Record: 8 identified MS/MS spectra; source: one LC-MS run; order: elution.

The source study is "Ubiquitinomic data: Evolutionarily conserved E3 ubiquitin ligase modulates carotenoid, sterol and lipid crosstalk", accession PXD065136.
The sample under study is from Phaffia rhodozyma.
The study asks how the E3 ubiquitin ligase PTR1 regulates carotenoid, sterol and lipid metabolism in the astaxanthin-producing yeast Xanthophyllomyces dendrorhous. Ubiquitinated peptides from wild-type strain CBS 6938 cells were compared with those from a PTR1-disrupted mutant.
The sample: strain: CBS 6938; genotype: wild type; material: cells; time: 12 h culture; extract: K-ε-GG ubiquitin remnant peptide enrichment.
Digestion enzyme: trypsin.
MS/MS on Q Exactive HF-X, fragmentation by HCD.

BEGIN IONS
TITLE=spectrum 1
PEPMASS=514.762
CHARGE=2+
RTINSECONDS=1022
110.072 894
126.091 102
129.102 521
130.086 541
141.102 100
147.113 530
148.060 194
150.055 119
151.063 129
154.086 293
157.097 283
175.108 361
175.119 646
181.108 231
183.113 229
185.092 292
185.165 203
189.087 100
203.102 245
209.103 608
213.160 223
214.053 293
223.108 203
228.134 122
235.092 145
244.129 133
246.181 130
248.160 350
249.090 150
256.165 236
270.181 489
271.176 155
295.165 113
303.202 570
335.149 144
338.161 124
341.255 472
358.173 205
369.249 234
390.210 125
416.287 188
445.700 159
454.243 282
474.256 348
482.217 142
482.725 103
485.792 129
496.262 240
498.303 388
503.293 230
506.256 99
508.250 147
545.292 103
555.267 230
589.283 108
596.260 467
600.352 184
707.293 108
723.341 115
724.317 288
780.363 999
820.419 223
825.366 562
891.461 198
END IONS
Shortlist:
1) HAFQAPETK | confident
Backbone bonds with an ion: 6 of 8
Organism: Phaffia rhodozyma
Precursor neutral mass: 1027.509 Da
Order taken from the database: F3-Q4, P6-E7
Annotated peaks: y1+ (147.113), y2+ (248.160), y4+ (474.256), y5+ (545.292), y7+ (820.419), y8+ (891.461), b2+ (209.103), b5+ (555.267), y1-H2O+ (129.102), y1-NH3+ (130.086), b3-H2O+ (338.161), a2+ (181.108), Imm-H (110.072)
Further peaks fit a co-eluting peptide: TTTQNFC[Carbamidomethyl]R [z=2] - y1+ (175.119), b2+ (203.102), y2+ (335.149), y3+ (482.217), y4+ (596.260), y5+ (724.317), y6+ (825.366)

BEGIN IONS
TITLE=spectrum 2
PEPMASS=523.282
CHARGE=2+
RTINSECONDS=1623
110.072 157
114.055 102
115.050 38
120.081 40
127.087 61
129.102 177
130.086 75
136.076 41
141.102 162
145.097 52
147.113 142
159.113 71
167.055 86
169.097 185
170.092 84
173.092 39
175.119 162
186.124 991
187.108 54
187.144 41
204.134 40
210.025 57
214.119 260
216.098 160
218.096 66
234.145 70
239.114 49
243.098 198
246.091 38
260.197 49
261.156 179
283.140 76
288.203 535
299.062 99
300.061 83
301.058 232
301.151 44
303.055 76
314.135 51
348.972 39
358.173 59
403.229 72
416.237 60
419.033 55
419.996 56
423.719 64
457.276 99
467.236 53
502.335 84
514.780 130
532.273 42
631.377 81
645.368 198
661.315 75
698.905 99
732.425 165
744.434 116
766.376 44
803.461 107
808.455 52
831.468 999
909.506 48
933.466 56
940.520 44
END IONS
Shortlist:
1) [Acetyl]-AEATEK[GG]IK | fairly confident
Backbone bonds with an ion: 7 of 7
Organism: Phaffia rhodozyma
Precursor neutral mass: 1044.549 Da
Order taken from the database: none
Annotated peaks: y1+ (147.113), y2+ (260.197), y3+ (502.335), y4+ (631.377), y5+ (732.425), y6+ (803.461), b1+ (114.055), b2+ (243.098), b3+ (314.135), y1-H2O+ (129.102), y1-NH3+ (130.086)

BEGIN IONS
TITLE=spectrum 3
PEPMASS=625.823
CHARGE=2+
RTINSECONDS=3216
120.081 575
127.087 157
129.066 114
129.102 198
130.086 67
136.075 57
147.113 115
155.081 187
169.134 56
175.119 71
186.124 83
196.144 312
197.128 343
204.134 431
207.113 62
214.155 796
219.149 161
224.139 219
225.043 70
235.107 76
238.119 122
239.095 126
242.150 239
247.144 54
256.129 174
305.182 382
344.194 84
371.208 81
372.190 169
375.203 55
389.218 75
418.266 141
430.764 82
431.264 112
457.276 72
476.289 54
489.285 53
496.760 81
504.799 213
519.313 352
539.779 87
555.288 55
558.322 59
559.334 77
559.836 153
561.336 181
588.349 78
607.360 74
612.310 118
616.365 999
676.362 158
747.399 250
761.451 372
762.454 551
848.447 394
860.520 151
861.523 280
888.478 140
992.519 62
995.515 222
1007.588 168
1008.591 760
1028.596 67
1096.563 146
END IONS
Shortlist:
1) GPTFTADTVVSR | confident
Backbone bonds with an ion: 7 of 11
Organism: Phaffia rhodozyma
Precursor neutral mass: 1249.631 Da
Order taken from the database: G1-P2, T8-S11
Annotated peaks: y1+ (175.119), y5+ (561.336), y6+ (676.362), y7+ (747.399), y8+ (848.447), y9+ (995.515), y10+ (1096.563), b2+ (155.081), b3+ (256.129), y3-NH3+ (344.194), y10-H2O++ (539.779), b3-H2O+ (238.119), a2+ (127.087), Imm-F (120.081)

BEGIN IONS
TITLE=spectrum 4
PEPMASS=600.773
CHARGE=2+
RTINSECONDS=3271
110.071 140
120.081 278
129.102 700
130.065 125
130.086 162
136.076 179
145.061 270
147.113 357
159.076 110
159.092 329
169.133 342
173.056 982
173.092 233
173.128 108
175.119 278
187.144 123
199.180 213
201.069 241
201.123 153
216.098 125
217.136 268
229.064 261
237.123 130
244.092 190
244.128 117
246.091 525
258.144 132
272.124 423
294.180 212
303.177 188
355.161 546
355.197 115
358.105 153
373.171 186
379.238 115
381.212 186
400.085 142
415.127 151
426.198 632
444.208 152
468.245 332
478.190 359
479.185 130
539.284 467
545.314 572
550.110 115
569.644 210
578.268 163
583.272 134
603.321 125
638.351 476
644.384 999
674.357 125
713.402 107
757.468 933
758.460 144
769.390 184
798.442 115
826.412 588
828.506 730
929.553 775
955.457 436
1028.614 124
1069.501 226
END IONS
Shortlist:
1) MNEGMVASSFK | confident
Backbone bonds with an ion: 10 of 10
Organism: Phaffia rhodozyma
Precursor neutral mass: 1199.531 Da
Order taken from the database: none
Annotated peaks: y1+ (147.113), y2+ (294.180), y3+ (381.212), y4+ (468.245), y5+ (539.284), y6+ (638.351), y7+ (769.390), y8+ (826.412), y9+ (955.457), y10+ (1069.501), b2+ (246.091), y1-H2O+ (129.102), y1-NH3+ (130.086), b2-NH3+ (229.064), b3-NH3+ (358.105), b4-NH3+ (415.127), int VAS (258.144), Imm-F (120.081)

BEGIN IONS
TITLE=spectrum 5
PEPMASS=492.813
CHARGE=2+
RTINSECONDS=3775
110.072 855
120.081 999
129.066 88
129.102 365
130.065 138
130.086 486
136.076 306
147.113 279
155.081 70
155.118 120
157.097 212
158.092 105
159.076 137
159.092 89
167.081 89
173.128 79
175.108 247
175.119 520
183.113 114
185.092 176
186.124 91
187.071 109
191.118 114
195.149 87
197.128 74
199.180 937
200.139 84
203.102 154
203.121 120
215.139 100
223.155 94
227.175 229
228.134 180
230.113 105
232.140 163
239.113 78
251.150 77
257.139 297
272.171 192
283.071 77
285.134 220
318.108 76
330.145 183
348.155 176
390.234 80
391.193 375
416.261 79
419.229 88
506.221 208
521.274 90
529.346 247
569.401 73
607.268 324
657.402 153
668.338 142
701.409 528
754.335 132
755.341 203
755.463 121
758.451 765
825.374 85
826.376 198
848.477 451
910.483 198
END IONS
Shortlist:
1) LITQLIQR | confident
Backbone bonds with an ion: 5 of 7
Organism: Phaffia rhodozyma
Precursor neutral mass: 983.611 Da
Order taken from the database: I6-Q7
Annotated peaks: y1+ (175.119), y3+ (416.261), y4+ (529.346), y5+ (657.402), y6+ (758.451), b2+ (227.175), y1-NH3+ (158.092), a2+ (199.180)

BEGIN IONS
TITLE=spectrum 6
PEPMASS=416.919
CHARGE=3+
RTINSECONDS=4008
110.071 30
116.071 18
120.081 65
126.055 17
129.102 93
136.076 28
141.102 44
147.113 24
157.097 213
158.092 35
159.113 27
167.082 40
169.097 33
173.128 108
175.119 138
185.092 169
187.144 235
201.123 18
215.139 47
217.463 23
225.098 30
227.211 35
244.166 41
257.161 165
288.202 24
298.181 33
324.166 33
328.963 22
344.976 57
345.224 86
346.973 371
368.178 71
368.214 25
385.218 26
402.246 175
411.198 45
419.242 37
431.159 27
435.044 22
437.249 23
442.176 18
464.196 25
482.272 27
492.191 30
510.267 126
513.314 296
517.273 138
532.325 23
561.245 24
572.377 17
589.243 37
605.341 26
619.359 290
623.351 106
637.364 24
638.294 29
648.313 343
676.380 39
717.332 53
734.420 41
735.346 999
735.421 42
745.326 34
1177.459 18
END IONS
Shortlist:
1) SVSHVLIPALGR | confident
Backbone bonds with an ion: 6 of 11
Organism: Phaffia rhodozyma
Precursor neutral mass: 1247.735 Da
Order taken from the database: S1-H4, P8-A9, L10-G11
Annotated peaks: y1+ (175.119), y3+ (345.224), y5+ (513.314), y5++ (257.161), b4+ (411.198), b5+ (510.267), b6+ (623.351), y1-NH3+ (158.092), b2-H2O+ (169.097), b6-H2O+ (605.341), a2+ (159.113), a5+ (482.272), int VSH (324.166), int SHVL (437.249), Imm-H (110.071)

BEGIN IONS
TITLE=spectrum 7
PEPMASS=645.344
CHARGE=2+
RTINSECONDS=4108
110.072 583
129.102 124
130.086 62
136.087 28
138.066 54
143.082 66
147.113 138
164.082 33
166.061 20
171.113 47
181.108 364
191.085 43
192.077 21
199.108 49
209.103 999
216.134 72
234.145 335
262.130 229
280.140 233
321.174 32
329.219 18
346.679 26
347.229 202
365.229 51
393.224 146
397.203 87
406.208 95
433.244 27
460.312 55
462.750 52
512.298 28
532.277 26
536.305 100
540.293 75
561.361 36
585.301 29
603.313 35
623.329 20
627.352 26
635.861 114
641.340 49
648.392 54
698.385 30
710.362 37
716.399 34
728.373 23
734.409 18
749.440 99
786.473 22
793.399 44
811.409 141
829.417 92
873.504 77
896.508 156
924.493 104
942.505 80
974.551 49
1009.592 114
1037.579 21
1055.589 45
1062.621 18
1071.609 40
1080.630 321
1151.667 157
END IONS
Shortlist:
1) SMPTSGAIDLVAK | fairly confident
Backbone bonds with an ion: 6 of 12
Organism: Phaffia rhodozyma
Precursor neutral mass: 1288.673 Da
Order taken from the database: S1-M2, A7-A12
Annotated peaks: y1+ (147.113), y7++ (365.229), y8+ (786.473), y9+ (873.504), y10+ (974.551), y11+ (1071.609), y11++ (536.305), y1-H2O+ (129.102), y1-NH3+ (130.086), a2+ (191.085)
Further peaks fit a co-eluting peptide: HAALFTSTILSK [z=2] - b2+ (209.103), y2+ (234.145), b3+ (280.140), y3+ (347.229), b4+ (393.224), y4+ (460.312), b5+ (540.293), y5+ (561.361), b6+ (641.340), y6+ (648.392), b7+ (728.373), y7+ (749.440), b8+ (829.417), y8+ (896.508), b9+ (942.505), y9+ (1009.592), b10+ (1055.589), y10+ (1080.630), y11+ (1151.667)

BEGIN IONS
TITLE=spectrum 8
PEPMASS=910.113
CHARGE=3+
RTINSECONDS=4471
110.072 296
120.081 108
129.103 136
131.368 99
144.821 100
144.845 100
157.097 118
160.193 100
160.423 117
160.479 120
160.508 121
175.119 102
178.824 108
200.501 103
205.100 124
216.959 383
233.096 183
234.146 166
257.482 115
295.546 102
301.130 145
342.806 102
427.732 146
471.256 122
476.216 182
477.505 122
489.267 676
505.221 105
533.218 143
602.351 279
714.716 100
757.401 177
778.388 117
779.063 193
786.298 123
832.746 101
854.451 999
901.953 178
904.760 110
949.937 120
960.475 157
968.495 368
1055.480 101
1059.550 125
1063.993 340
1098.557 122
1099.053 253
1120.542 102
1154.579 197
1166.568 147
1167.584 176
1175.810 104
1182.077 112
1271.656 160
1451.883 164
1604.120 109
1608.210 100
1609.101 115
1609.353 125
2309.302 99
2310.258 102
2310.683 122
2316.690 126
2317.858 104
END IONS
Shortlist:
1) TMYHGGPQISFTHGNAQALDIPSASK | fairly confident
Backbone bonds with an ion: 8 of 25
Organism: Phaffia rhodozyma
Precursor neutral mass: 2727.317 Da
Order taken from the database: T1-M2, G5-H13, G14-A18, L19-D20, P22-A24, S25-K26
Annotated peaks: y2+ (234.146), y5+ (489.267), y6+ (602.351), y13+ (1271.656), y22++ (1098.557), y23+++ (778.388), y24+++ (832.746), b2+ (233.096), b4+ (533.218), b18++ (949.937), b20++ (1063.993), b21++ (1120.542), y1-H2O+ (129.103), y5-H2O+ (471.256), a2+ (205.100), a4+ (505.221), Imm-H (110.072), Imm-F (120.081), y22++ isotope (1099.053)